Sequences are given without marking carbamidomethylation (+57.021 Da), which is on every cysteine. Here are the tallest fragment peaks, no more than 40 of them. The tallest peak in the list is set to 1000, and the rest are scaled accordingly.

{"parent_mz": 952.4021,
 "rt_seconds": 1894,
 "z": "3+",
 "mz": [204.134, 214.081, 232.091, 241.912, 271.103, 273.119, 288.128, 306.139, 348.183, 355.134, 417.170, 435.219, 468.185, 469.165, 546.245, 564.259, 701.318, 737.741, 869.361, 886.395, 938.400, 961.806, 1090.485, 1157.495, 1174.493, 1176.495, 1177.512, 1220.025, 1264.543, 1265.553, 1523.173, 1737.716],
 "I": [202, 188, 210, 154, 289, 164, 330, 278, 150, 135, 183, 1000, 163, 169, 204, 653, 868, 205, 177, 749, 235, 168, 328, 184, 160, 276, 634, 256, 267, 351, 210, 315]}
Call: SGSGQSSGFGQHGSGSGQSSGFGQHESGSGK isolated at M+1 - 85%; alternatively something else - 15%
PTMs: none
Elemental formula: C113H168N40O48
Monoisotopic mass: 2853.1935 Da
Observed mass: 2854.184 Da (M+1 peak)
Order not fixed by the main ion series: S1-S3, G4-Q5, S6-H12, S14-Q18, G21-F22, G23-Q24, G28-S29, G30-K31
Annotated peaks: 204.13 y_2; 214.08 b_3-H2O; 232.09 b_3; 271.10 b_4-H2O; 273.12 internal-SGQ; 348.18 y_4; 417.17 b_5; 435.22 y_5; 546.25 y_6-H2O; 564.26 y_6; 701.32 y_7; 869.36 y_19²⁺; 886.40 y_9; 1090.49 y_11; 1174.49 b_13; 1177.51 y_12; 1264.54 y_13; 1265.55 y_13 iso1; 1737.72 y_19

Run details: Biological source: Homo sapiens. Sample conditions: strain: HEK293; material: NOX4 co-immunoprecipitate from cell lysate; treatment: bait: anti-NOX4 antibody; mixed: NOX4 overexpressing versus control HEK293 cells; fraction: gel slice 06. The digesting enzyme was trypsin. The data were collected using HCD fragmentation.